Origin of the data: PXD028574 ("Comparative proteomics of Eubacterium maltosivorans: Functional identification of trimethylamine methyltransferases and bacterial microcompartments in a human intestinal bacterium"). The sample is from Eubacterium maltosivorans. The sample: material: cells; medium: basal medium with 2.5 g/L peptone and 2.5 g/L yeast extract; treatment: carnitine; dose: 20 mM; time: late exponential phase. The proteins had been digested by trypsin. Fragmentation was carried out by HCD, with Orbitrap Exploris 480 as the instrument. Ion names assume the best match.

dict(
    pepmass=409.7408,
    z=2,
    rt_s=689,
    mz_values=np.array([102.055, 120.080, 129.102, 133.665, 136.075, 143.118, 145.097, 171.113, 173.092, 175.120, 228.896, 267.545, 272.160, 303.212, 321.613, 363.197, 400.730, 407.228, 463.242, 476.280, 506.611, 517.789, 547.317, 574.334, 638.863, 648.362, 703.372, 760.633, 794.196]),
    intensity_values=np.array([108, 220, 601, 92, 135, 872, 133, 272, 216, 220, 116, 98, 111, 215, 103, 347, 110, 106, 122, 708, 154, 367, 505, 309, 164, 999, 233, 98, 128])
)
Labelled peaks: 175.120 (y1), 363.197 (y3), 476.280 (y4), 547.317 (y5), 648.362 (y6), 171.113 (b2), 272.160 (b3), 143.118 (a2), 400.730 (parent-18(2+)), 145.097 (internal TA-28), 173.092 (internal TA)
Possible sequences:
#1 GITALSTR | firm
Precursor mass error: +1.6 ppm | Share of listed intensity explained: 57% | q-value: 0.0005 | Observed mass: 817.467 Da | Stretches of unproven order: G1-I2, S6-T7